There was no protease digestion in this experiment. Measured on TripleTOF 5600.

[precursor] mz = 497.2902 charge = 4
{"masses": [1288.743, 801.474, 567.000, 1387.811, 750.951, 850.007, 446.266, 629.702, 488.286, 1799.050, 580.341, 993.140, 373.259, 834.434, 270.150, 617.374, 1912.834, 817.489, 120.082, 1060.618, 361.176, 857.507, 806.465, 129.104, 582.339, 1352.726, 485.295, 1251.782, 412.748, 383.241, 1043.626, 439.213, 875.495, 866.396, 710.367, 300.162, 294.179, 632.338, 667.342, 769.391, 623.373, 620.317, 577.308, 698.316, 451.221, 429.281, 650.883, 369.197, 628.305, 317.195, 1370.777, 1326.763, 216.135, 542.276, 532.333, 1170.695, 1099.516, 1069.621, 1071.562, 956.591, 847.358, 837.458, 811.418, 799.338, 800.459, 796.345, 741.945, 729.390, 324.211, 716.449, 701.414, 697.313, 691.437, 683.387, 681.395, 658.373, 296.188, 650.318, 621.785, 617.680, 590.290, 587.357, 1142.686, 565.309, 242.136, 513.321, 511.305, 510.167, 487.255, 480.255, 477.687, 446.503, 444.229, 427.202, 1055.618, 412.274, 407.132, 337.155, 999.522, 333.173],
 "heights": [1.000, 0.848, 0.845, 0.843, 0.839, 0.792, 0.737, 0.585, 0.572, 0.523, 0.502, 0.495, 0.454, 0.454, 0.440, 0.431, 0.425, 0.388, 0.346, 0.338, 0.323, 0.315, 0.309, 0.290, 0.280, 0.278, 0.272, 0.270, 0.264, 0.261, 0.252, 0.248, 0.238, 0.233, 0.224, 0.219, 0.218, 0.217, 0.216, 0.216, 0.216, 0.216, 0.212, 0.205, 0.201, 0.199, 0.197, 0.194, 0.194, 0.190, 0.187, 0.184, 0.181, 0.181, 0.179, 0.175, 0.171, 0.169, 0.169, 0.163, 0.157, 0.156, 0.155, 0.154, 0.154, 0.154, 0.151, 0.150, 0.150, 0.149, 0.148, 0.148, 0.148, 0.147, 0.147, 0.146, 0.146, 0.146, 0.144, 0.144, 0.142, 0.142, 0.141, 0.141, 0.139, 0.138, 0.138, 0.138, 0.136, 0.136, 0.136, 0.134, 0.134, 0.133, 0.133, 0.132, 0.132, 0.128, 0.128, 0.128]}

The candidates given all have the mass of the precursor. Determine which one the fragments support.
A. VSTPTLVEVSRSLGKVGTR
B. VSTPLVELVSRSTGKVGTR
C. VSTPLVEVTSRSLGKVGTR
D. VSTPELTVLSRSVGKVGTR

Option A. How many b and y ions does each candidate match? 11 for A, 5 for B, 7 for C and 7 for D.

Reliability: almost certain, 99%
Ions assigned:
mz,ion
1288.743,y12
801.474,y15²⁺
567.000,y16³⁺
1387.811,y13
750.951,y14²⁺
850.007,y16²⁺
629.702,y18³⁺
580.341,y11²⁺
270.150,b3-H2O
617.374,y6
817.489,y8
1060.618,y10
1352.726,b13-NH3
1370.777,y13-NH3
800.459,y8-NH3
741.945,y14-H2O²⁺
1142.686,y11-NH3